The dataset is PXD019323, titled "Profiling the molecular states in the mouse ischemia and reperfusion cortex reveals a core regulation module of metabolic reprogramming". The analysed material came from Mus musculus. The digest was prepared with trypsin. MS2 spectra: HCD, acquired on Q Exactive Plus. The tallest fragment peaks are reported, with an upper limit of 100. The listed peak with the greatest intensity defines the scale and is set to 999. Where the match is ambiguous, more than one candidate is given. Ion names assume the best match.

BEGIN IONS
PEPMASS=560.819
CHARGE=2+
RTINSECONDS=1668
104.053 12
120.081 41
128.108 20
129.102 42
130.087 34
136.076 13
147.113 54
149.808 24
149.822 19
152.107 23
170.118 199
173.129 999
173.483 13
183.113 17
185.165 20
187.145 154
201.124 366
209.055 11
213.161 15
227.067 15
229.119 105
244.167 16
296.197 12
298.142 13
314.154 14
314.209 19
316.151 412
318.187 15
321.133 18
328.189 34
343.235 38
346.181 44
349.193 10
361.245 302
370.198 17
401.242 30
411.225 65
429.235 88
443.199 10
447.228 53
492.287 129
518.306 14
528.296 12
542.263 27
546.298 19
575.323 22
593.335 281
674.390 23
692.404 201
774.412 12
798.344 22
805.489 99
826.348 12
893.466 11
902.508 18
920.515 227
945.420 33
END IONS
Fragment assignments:
y1 +K 147.113
y2 +K(+86.04) 361.245
y3 +M 492.287
y4 +T 593.335
y5 +V 692.404
y6 +L 805.489
y7 +D 920.515
b2 +SL 201.124
b3 +D 316.151
b4 +L 429.235
y1-H2O 129.102
y1-NH3 130.087
y2-H2O 343.235
y4-H2O 575.323
y5-H2O 674.390
y7-H2O 902.508
b2-H2O 183.113
b3-H2O 298.142
b4-H2O 411.225
a2 173.129
a4 401.242
internal LV-CO 185.165
internal LV 213.161
internal LD 229.119
internal LVT-H2O 296.197
internal LVT 314.209
internal MK(+86.04)-CO 318.187
internal DLV 328.189
internal MK(+86.04) 346.181
internal TMK(+86.04) 447.228
internal VTMK(+86.04) 546.298
immonium M 104.053
Rank 1: SLDLVTMK(+86.04)K (prob. 0.90)
Mods: hydroxyisobutyrylation on K8
Theoretical neutral mass: 1119.6209 Da
Matched intensity: 83%
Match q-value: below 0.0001
Order taken from the database: S1-L2